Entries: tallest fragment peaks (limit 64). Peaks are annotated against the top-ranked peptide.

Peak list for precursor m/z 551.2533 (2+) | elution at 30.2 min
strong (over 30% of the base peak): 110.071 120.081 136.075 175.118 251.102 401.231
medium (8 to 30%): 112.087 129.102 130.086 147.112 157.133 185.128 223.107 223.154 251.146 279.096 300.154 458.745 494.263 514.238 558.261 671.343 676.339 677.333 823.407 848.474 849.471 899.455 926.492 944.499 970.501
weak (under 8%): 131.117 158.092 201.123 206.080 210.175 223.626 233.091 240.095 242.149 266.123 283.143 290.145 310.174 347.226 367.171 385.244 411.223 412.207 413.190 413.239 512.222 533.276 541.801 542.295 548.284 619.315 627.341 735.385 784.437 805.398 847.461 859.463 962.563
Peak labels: 110.071 -> H immonium, 120.081 -> F immonium, 129.102 -> y1-H2O, 130.086 -> y1-NH3, 136.075 -> Y immonium, 147.112 -> y1, 251.102 -> a2, 266.123 -> internal-GAH, 279.096 -> b2, 310.174 -> y2, 367.171 -> internal-GAHT, 411.223 -> y3, 412.207 -> y7 2+, 413.190 -> internal-FGAH, 548.284 -> y4, 619.315 -> y5, 676.339 -> y6, 805.398 -> y7-H2O, 823.407 -> y7
Match: DYFGAHTYK, probability 0.99
Modifications: none
Elemental formula: C52H68N12O15
Calculated monoisotopic mass: 1100.4927 Da
Precursor mass error: -0.6 ppm
Explained intensity: 44%
Bond coverage: 7 of 8
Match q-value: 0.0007

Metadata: The sample was digested using trypsin. Source instrument: Q Exactive HF.